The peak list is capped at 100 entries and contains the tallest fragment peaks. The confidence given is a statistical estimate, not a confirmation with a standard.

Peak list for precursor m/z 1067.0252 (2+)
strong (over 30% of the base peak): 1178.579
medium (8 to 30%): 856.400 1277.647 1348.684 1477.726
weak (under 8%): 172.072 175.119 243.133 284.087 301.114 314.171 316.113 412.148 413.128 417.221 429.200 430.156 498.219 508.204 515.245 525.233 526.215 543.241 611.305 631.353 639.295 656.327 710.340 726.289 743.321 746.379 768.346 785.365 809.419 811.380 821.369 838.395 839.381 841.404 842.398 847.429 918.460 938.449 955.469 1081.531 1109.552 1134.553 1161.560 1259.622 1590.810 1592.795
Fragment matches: 175.119 [y1+] | 417.221 [y3+] | 631.353 [y5+] | 746.379 [y6+] | 847.429 [y7+] | 918.460 [y8+] | 1081.531 [y9+] | 1178.579 [y10+] | 1277.647 [y11+] | 1348.684 [y12+] | 1477.726 [y13+] | 1590.810 [y14+] | 172.072 [b2+] | 301.114 [b3+] | 430.156 [b4+] | 543.241 [b5+] | 656.327 [b6+] | 785.365 [b7+] | 856.400 [b8+] | 955.469 [b9+] | 1161.560 [y10-NH3+] | 284.087 [b3-NH3+] | 412.148 [b4-H2O+] | 413.128 [b4-NH3+] | 525.233 [b5-H2O+] | 526.215 [b5-NH3+] | 639.295 [b6-NH3+] | 768.346 [b7-NH3+] | 838.395 [b8-H2O+] | 839.381 [b8-NH3+] | 938.449 [b9-NH3+] | 515.245 [a5+] | 243.133 [internal EL] | 314.171 [internal LEA] | 316.113 [internal GEE] | 429.200 [internal GEEL]
Peptide call: NGEELLEAVPYATDTIQNR (prob. 99%)
Mods: none; Formula: C91H145N25O34; Calculated monoisotopic mass: 2132.0386 Da; Precursor error: -1.3 ppm; Share of listed intensity explained: 91%; Bond coverage: 15 of 18; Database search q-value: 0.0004; Order taken from the database: N1-G2, T15-I16, Q17-N18

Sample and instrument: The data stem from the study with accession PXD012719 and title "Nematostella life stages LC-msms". The biological material was derived from Nematostella vectensis. The protease used was trypsin. Acquisition instrument: Q Exactive. Note that fragments of known charge are reported as if singly charged.